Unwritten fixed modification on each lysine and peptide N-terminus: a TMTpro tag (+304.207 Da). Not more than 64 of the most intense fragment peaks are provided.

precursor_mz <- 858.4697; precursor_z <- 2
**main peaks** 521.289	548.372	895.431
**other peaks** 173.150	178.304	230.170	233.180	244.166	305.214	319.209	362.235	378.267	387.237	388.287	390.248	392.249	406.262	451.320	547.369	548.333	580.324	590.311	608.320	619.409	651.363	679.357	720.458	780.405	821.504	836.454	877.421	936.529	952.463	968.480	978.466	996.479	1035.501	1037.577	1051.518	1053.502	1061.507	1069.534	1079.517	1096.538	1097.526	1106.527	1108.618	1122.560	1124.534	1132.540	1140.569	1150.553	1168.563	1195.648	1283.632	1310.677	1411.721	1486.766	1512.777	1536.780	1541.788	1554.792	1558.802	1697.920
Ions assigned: 451.32 y1, 548.37 y2, 619.41 y3, 720.46 y4, 821.50 y5, 936.53 y6, 1037.58 y7, 1108.62 y8, 1195.65 y9, 1310.68 y10, 406.26 b1, 521.29 b2, 608.32 b3, 679.36 b4, 780.41 b5, 895.43 b6, 996.48 b7, 1097.53 b8, 1168.56 b9, 590.31 b3-H2O, 877.42 b6-H2O, 978.47 b7-H2O, 1079.52 b8-H2O, 1150.55 b9-H2O, 378.27 a1, 580.32 a3, 651.36 a4, 968.48 a7, 1069.53 a8, 1140.57 a9, 305.21 cleaved tag
Best hit: TDSATDTTAPK (confidence 99%)
Error: +0.8 ppm | Bond coverage: 10 of 10 | From protein: Fatty acid synthase (Fasn, P19096) | Position in protein: 2188-2198 | Species: Mus musculus | Measured neutral mass: 1714.925 Da | Order taken from the database: none

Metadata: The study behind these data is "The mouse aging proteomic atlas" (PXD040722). The sample is from Mus musculus. The sample: strain: C57BL/6J; genotype: wild type; mixed in run: ages 6, 15, 24 and 30 months. Digestion was done with trypsin. Mass spectrometer used: Orbitrap Fusion Lumos.